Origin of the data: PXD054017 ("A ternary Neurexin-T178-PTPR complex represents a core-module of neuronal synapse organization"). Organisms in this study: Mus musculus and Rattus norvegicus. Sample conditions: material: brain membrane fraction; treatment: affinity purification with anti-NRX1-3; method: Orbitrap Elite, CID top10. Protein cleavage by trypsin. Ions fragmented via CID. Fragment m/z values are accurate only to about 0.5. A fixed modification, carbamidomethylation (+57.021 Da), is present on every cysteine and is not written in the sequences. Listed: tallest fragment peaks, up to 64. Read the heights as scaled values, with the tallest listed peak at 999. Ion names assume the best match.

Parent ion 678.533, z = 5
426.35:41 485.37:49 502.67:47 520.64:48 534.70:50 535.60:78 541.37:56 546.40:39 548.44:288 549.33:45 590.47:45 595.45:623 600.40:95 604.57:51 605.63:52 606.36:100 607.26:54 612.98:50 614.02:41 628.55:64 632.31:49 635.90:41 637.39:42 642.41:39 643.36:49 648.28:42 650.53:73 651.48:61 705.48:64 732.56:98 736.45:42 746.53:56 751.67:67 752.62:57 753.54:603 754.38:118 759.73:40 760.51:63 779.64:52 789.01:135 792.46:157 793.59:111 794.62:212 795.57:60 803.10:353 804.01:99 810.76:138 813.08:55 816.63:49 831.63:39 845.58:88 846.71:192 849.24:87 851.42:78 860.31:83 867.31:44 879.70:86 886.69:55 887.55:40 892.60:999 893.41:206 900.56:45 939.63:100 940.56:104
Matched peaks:
mz,ion
595.45,y15 3+
753.54,b14 2+
803.10,b15 2+
846.71,y22 3+
879.70,y23 3+
892.60,y15 2+
Proposed peptide: SSHLPTEVTEKPQAVPVSFEFSEAKDENER as its M+1 isotope
Probability correct: 0.50
Other candidates: SSHLPTEVTEKPQAVPVSFEFSEAKDEN[+0.9840]ER, probability 0.15
Either deamidation, or the instrument picked a heavier isotope.
Precursor neutral mass: 3387.629 Da (M+1 peak)